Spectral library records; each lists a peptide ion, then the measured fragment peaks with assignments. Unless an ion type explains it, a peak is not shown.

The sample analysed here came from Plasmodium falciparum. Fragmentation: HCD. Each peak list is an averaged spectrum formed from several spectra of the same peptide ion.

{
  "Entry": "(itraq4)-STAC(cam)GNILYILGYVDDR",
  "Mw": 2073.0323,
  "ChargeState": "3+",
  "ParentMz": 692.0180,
  "masses": [136.08,175.12,199.18,227.18,249.16,273.12,277.16,290.15,388.15,404.23,405.17,504.24,564.26,621.28,667.30,707.33,724.33,735.32,820.41,837.41,848.41,950.50,961.49,1113.56,1124.55,1226.64],
  "heights": [728,390,56,55,152,55,97,556,68,101,81,89,121,69,165,71,999,960,100,503,803,210,469,263,159,62],
  "annotation": ["Imm-Y","y1","internal IL-CO","internal IL","internal LY-CO","y2-NH3","internal LY","y2","y3-NH3","b3","y3","y4","b4","b5","y5","a6","y6","b6","a7","y7","b7","y8","b8","y9","b9","y10"]
}
Match confidence: almost certain, 99%